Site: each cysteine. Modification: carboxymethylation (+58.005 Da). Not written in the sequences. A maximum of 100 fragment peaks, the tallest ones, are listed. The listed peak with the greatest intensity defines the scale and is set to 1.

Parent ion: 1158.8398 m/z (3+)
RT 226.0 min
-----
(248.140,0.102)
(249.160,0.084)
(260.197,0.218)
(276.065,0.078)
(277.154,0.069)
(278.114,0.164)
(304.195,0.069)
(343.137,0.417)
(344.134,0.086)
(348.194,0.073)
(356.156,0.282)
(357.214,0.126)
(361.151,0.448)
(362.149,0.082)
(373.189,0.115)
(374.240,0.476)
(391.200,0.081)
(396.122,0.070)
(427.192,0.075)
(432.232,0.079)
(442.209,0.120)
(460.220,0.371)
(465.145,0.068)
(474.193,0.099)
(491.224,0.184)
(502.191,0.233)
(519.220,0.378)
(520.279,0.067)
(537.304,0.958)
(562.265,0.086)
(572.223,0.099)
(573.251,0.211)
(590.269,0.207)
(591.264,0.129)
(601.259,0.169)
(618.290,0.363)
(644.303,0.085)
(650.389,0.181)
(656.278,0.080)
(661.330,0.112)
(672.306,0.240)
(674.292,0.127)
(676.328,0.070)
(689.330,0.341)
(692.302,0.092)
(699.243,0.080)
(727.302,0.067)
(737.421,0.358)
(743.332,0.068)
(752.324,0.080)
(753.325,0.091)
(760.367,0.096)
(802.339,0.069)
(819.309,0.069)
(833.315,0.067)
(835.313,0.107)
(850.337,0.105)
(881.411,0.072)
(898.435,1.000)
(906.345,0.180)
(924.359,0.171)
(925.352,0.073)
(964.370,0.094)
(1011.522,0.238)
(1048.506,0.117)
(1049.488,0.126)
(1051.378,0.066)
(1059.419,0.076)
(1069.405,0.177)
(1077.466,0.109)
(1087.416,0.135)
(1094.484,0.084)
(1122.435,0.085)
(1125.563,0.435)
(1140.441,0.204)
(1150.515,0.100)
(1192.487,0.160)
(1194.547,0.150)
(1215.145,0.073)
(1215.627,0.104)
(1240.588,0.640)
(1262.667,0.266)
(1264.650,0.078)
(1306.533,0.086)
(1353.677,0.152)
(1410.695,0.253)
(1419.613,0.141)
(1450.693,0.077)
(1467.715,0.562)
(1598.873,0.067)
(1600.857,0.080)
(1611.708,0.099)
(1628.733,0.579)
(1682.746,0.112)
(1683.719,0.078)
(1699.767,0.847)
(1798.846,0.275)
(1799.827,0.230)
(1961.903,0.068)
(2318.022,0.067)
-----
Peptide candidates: {"SSWVMTCAYAPSGNYVACGGLDNICSIYNLK": "99%"}
Mods: only the fixed ones; Monoisotopic mass: 3473.4924 Da; Intensity explained: 69%; Bonds covered: 22 of 30; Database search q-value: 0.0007; Observed mass: 3473.498 Da
Annotation:
internal IY-CO: 249.16
y2: 260.20
internal CGG: 276.07
internal IY: 277.15
internal NY: 278.11
b3-H2O: 343.14
internal PSGN: 356.16
y3-NH3: 357.21
b3: 361.15
internal SWV: 373.19
y3: 374.24
internal IYN: 391.20
internal CAY: 396.12
b4-H2O: 442.21
b4: 460.22
internal MTCA: 465.15
internal PSGNY: 519.22
y4-NH3: 520.28
y4: 537.30
b5-H2O: 573.25
b5: 591.26
internal PSGNYV: 618.29
y5: 650.39
b6-H2O: 674.29
b6: 692.30
y6: 737.42
b7-H2O: 835.31
y7-NH3: 881.41
y7: 898.44
b8-H2O: 906.35
b8: 924.36
y8: 1011.52
b9-H2O: 1069.41
b9: 1087.42
y9: 1125.56
b10-H2O: 1140.44
y21-NH3++: 1150.52
y22++: 1194.55
y10: 1240.59
y11: 1353.68
y12: 1410.70
y13-NH3: 1450.69
y13: 1467.72
y14-NH3: 1611.71
y14: 1628.73
y15-NH3: 1682.75
y15: 1699.77
y16: 1798.85
y17: 1961.90

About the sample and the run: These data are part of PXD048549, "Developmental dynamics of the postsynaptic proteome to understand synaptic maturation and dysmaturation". Organisms in this study: Callithrix jacchus and Mus musculus. Sample details: health: normal; time: adult; extract: postsynaptic density fraction. Proteins were cut into peptides with trypsin. Data were collected with HCD fragmentation on Q Exactive HF-X.